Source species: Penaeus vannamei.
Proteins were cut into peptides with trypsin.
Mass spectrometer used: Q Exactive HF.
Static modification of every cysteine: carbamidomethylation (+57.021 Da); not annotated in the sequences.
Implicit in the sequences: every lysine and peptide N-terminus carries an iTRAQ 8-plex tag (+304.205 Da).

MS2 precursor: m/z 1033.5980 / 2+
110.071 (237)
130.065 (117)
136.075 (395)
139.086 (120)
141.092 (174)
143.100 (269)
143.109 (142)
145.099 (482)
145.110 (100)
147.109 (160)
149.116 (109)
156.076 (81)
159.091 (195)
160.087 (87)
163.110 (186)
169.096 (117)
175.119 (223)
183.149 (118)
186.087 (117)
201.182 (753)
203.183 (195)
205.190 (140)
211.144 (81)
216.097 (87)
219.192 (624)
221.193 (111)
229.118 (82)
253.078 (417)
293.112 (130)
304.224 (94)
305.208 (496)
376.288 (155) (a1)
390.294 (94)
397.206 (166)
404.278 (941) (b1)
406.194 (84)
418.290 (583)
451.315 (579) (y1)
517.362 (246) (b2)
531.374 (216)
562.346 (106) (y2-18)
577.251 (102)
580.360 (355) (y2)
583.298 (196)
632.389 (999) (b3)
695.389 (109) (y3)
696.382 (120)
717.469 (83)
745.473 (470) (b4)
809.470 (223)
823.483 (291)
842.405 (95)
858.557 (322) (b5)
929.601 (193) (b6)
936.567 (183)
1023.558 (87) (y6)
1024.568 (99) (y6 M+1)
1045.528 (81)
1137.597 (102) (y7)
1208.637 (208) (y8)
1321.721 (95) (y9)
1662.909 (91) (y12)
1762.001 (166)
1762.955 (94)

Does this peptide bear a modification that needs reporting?
Modifications to report: none.

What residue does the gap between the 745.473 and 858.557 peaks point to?
The gap comes to 113.084. The residue that fits is leucine or isoleucine (L/I), residue mass 113.084.

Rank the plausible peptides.
VLDLLANTNLDEK
Confidence: very strong